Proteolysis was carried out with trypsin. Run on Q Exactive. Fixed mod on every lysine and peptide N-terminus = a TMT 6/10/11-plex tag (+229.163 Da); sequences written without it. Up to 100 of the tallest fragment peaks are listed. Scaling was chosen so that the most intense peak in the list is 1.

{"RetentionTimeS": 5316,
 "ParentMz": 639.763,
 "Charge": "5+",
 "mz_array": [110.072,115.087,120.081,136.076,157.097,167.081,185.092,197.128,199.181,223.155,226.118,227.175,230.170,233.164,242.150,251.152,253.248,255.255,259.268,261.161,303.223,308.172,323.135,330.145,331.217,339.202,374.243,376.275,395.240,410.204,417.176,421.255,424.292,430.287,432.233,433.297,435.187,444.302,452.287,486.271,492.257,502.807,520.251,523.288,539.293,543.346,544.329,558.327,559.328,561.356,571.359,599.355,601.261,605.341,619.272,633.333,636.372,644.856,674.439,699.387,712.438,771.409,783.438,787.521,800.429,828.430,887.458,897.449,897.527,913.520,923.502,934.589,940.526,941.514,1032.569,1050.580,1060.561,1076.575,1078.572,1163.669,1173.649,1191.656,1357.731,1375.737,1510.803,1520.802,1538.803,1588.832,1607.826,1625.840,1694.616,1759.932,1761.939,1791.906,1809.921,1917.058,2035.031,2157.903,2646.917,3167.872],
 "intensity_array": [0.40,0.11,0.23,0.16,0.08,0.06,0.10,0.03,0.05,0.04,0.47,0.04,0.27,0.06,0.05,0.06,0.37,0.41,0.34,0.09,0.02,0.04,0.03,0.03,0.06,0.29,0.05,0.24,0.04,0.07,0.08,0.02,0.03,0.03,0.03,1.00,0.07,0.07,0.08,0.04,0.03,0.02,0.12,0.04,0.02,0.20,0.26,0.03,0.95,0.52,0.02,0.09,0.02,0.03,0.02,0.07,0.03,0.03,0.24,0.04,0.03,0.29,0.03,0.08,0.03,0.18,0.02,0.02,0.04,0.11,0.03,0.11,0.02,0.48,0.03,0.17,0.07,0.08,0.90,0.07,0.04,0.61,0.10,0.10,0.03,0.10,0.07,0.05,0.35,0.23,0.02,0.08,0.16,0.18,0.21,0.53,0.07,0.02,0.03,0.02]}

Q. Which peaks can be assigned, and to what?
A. y1 +K at 376.275; y2 +G at 433.297; y3 +Q at 561.356; y4 +I at 674.439; y5 +I at 787.521; y6 +F at 934.589; b1 +T at 331.217; b2 +I at 444.302; b3 +D at 559.328; b5 +PN[+0.9840] at 771.409; b6 +G at 828.430; b7 +L at 941.514; b8 +H at 1078.572; b9 +L at 1191.656; b10++ +P at 644.856; b11 +S at 1375.737; b12 +Y at 1538.803; b13 +S at 1625.840; b15 +PS at 1809.921; b17 +PQ at 2035.031; y3-H2O at 543.346; y3-NH3 at 544.329; b7-H2O at 923.502; b8-H2O at 1060.561; b9-H2O at 1173.649; b11-H2O at 1357.731; b12-H2O at 1520.802; b13-H2O at 1607.826; b15-H2O at 1791.906; a1 at 303.223; a6 at 800.429; a7 at 913.520; a8 at 1050.580; a9 at 1163.669; a12 at 1510.803; internal-PS-CO at 157.097; internal-PS-H2O at 167.081; internal-PS at 185.092; internal-LI-CO at 199.181; internal-LH-CO at 223.155; internal-PQ at 226.118; internal-LI at 227.175; internal-IF-CO at 233.164; internal-QL at 242.150; internal-LH at 251.152; internal-IF at 261.161; internal-GLH at 308.172; internal-PQL at 339.202; internal-LIF at 374.243; internal-PSPQ at 410.204; internal-GLHL at 421.255; internal-PSYS at 435.187; internal-PQLI at 452.287; internal-PN[+0.9840]GLH at 520.251; internal-PSPQL at 523.288; internal-PQLIF at 599.355; internal-PSYSPS at 619.272; internal-PN[+0.9840]GLHL at 633.333; internal-PSPQLI at 636.372; internal-PQLIFI at 712.438; immonium H at 110.072; immonium F at 120.081; immonium Y at 136.076; cleaved tag at 230.170

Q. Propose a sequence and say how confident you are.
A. TIDPN[+0.9840]GLHLPSYSPSPQLIFIIQGK, probability 98%